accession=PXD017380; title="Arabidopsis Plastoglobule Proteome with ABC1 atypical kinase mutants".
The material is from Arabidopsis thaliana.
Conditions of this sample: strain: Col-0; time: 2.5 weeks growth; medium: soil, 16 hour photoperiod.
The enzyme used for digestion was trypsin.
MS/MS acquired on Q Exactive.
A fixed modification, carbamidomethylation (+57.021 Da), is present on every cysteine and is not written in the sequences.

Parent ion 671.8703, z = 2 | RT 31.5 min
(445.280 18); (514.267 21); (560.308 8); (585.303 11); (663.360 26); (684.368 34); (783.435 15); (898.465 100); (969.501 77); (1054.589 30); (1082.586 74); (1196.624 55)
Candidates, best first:
1. RIEDAVVDALNK, probability 0.99
Modified residues: none; Molecular formula: C57H99N17O20; Monoisotopic mass: 1341.7252 Da; Precursor error: +0.6 ppm; Cleavages seen: 8 of 11; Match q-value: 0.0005
Annotated peaks: 445.280 is y4, 514.267 is b4, 560.308 is y5, 585.303 is b5, 663.360 is precursor-NH3^2, 684.368 is b6, 783.435 is b7, 898.465 is b8, 969.501 is b9, 1054.589 is a10, 1082.586 is b10, 1196.624 is b11